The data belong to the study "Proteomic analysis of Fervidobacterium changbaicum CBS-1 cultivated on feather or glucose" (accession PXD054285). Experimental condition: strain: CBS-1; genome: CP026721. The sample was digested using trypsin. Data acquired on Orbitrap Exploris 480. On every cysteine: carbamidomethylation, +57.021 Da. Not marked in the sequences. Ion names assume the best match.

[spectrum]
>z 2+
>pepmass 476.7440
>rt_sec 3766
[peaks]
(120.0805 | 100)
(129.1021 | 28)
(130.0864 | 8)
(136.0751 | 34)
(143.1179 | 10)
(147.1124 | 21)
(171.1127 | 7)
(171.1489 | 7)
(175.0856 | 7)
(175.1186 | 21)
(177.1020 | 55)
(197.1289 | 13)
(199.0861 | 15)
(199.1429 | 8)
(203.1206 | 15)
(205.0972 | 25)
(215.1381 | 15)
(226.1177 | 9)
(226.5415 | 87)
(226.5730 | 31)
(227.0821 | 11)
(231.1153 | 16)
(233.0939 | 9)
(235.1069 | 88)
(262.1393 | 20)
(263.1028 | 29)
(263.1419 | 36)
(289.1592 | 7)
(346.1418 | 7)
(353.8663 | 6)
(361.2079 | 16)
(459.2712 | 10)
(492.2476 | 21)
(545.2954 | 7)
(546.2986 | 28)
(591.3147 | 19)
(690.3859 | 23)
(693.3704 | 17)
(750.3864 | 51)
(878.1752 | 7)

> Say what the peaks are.
Imm-F (120.0805), y1-H2O (129.1021), y1-NH3 (130.0864), y1 (147.1124), a2 (235.1069), y2 (262.1393), b2 (263.1028), internal-MVD (346.1418), y3 (361.2079), y4 (492.2476), y5 (591.3147), y6 (690.3859)

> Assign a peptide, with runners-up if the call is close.
DFVVMVDK
ID confidence: 0.99
Other possibilities: -

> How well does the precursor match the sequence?
Computed m/z 476.7441, giving -0.1 ppm error.